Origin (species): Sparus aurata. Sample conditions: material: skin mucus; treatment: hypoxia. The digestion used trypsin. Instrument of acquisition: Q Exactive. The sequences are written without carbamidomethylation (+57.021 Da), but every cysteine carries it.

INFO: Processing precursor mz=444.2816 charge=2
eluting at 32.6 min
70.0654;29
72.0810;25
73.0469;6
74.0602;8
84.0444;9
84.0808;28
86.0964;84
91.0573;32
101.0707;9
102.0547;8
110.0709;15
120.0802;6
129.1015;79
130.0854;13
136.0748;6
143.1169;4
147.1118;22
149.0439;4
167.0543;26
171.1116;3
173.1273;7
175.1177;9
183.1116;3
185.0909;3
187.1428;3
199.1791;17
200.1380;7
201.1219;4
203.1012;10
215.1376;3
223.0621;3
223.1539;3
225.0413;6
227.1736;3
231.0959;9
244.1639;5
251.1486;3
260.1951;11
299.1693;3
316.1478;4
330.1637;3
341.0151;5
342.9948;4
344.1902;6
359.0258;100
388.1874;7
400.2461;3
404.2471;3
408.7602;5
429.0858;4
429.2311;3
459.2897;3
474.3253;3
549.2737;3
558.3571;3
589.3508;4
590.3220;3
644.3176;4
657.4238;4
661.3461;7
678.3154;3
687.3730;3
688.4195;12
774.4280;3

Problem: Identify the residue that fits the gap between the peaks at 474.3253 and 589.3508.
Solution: The gap comes to 115.0255. The residue that fits is aspartate (D), residue mass 115.0269.

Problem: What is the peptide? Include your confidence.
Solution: AKVDTLLK (99%)

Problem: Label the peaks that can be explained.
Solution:
72.0810	immonium V
74.0602	immonium T
84.0808	immonium K-NH3
86.0964	immonium L/I
129.1015	y1-H2O
130.0854	y1-NH3
147.1118	y1
183.1116	b2-NH3
200.1380	b2
260.1951	y2
316.1478	int(VDT)
330.1637	int(DTL)
400.2461	y7-NH3^2
408.7602	y7^2
429.2311	int(VDTL)
474.3253	y4
589.3508	y5
688.4195	y6

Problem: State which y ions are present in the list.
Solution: y1, y2, y4, y5, y6 and y7.

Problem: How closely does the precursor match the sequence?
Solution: theoretical_mz=444.2817; error=-0.1 ppm.

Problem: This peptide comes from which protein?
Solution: Desmoplakin b (LOC115591463, A0A671W225), residues 357 to 364.

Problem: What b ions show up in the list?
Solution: b2.